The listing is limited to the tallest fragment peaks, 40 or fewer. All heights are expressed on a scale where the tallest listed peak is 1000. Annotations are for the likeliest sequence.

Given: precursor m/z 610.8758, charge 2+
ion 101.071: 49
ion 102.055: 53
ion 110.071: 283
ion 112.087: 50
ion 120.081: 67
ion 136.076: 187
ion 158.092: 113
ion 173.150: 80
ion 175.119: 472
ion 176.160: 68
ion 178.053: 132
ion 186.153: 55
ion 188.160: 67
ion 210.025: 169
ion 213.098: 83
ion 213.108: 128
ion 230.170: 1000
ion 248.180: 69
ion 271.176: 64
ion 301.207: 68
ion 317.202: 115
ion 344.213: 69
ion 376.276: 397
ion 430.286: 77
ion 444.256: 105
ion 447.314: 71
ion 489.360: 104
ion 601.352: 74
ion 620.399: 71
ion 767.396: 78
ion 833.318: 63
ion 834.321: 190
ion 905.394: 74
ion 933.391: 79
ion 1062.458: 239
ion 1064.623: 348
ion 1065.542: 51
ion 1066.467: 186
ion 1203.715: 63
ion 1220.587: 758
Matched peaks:
376.276  y1 +K(tmt)
489.360  y2 +L
620.399  y3 +M
344.213  b1 +(tmt)-N
601.352  b4 +SAV
230.170  tag ion
Best match: (tmt)-NSAVMLK(tmt) [good, 90%]
PTMs: a TMT 6/10/11-plex tag on the N-terminus and a TMT 6/10/11-plex tag on K7; Formula: C48[13C]8H99N11[15N]2O14S; Monoisotopic mass: 1219.7364 Da; Bonds covered: 4 of 6; Protein: Apoptotic protease-activating factor 1 (APAF1, O14727); Position in protein: 917-923; Protein's organism: Homo sapiens; Order not shown by the fragments: S2-V4

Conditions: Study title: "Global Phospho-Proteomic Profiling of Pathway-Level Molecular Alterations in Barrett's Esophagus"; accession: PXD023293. Sample origin: Homo sapiens. Conditions of this sample: material: esophageal biopsy; multiplexed: Barrett's esophagus, paired adjacent normal and non-Barrett's control biopsies. Digestion was done with trypsin. The mass spectrometer was Q Exactive HF-X. The peak lists were processed by MaxQuant, which moves fragments of known charge to their 1+ m/z.